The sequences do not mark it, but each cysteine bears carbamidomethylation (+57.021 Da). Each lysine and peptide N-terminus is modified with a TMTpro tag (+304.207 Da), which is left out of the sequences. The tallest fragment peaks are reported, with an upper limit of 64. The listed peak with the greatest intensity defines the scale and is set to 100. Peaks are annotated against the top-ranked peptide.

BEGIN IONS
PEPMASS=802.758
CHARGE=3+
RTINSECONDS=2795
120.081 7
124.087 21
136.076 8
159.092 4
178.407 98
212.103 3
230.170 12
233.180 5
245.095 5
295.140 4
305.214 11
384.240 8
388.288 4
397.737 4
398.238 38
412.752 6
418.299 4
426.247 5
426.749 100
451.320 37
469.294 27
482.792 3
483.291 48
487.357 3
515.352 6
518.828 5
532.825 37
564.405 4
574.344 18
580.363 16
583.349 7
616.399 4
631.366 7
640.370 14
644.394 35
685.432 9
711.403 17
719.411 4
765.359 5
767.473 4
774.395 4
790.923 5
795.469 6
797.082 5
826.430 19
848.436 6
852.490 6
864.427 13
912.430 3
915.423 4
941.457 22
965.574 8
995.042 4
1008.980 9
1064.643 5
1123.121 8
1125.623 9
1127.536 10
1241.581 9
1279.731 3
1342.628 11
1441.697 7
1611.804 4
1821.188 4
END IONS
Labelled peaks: 159.092 -> imm. W, 305.214 -> intact tag, 451.320 -> y1, 487.357 -> a2, 515.352 -> b2, 532.825 -> b7^2+, 574.344 -> b8-H2O^2+, 580.363 -> y2, 583.349 -> b8^2+, 616.399 -> a3, 631.366 -> b9-H2O^2+, 640.370 -> b9^2+, 644.394 -> b3, 711.403 -> y3, 790.923 -> b11^2+, 797.082 -> precursor-NH3^3+, 826.430 -> y4, 848.436 -> b12^2+, 941.457 -> y5, 1064.643 -> b7, 1127.536 -> y6, 1241.581 -> y7, 1279.731 -> b9, 1342.628 -> y8
Sequences that fit: {"PIEHGIITNWDDMEK": "99%"}
Modifications: only the fixed ones | Share of listed intensity explained: 37% | Bonds covered: 10 of 14 | Neutral mass: 2405.252 Da | Peptide ends: one end was not made by the enzyme | Residues the ladder does not order: P1-I2, H4-I7

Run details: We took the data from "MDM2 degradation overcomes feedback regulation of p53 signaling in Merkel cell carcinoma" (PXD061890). The specimen is from Homo sapiens. Proteolysis: trypsin. Mass spectrometer Orbitrap Fusion Lumos, fragmentation HCD.